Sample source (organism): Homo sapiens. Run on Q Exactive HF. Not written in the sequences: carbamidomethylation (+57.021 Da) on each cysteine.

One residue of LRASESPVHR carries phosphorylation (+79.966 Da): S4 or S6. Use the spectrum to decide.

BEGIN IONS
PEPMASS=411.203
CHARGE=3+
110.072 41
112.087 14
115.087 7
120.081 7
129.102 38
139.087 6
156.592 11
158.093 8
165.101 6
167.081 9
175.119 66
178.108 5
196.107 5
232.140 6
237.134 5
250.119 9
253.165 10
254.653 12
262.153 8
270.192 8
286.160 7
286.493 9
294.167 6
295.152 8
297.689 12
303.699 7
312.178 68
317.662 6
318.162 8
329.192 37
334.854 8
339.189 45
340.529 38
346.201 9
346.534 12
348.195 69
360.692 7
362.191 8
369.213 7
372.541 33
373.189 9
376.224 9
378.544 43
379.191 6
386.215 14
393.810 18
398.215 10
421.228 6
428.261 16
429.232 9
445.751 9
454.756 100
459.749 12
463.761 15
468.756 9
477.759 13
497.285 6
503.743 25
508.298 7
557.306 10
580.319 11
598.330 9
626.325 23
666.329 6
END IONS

Assigned site S6: LRASES(ph)PVHR. Localization to S6 is in line with b4 at 428.261 and b5 at 557.306; localization to S4 is not.

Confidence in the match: 0.99
Peaks accounted for:
| m/z | ion |
|---|---|
| 110.072 | H immonium |
| 112.087 | R-NH3 immonium |
| 156.592 | y2^2 |
| 158.093 | y1-NH3 |
| 175.119 | y1 |
| 253.165 | b2-NH3 |
| 254.653 | y4^2 |
| 270.192 | b2 |
| 294.167 | y2-H2O |
| 295.152 | y2-NH3 |
| 312.178 | y2 |
| 362.191 | b7-H3PO4^2 |
| 378.544 | precursor-H3PO4^3 |
| 428.261 | b4 |
| 508.298 | y4 |
| 557.306 | b5 |
| 626.325 | b6-H3PO4 |